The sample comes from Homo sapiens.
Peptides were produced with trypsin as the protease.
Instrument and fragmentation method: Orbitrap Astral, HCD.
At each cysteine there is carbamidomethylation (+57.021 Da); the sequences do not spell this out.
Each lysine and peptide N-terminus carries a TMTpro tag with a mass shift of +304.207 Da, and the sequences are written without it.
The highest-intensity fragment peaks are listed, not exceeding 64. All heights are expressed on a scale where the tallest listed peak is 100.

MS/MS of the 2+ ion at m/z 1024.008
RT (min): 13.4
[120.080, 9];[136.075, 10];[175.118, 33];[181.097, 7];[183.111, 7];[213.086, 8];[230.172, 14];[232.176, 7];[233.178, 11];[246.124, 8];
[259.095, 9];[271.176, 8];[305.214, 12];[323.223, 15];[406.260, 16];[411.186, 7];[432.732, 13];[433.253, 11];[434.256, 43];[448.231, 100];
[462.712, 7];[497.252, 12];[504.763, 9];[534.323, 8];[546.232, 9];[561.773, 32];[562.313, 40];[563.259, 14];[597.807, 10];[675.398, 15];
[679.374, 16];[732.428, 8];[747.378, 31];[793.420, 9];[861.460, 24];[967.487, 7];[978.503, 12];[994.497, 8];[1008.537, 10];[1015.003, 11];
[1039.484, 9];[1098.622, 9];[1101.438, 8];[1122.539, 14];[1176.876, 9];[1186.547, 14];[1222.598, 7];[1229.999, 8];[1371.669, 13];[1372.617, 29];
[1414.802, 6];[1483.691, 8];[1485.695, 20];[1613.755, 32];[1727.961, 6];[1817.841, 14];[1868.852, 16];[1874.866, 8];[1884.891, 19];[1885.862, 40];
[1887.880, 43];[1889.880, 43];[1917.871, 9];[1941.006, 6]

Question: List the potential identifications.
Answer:
#1 EQLGEFYEALDCLR - 0.99

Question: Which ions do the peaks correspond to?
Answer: 120.08 is immonium F, 136.08 is immonium Y, 175.12 is y1+, 271.18 is y2-NH3+, 305.21 is tag ion, 406.26 is a1+, 434.26 is b1+, 448.23 is y3+, 534.32 is a2+, 546.23 is y4-NH3+, 562.31 is b2+, 563.26 is y4+, 675.40 is b3+, 747.38 is y6+, 861.46 is b5+, 1008.54 is b6+, 1015.00 is p-H2O++, 1039.48 is y8+, 1186.55 is y9+, 1371.67 is b9+, 1372.62 is y11+, 1485.70 is y12+, 1613.76 is y13+

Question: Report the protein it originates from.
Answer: Alpha-1-acid glycoprotein 1 (ORM1, P02763), residues 154 to 167.

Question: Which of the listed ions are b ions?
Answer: b1, b2, b3, b5, b6 and b9.

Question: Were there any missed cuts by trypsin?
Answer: It has none.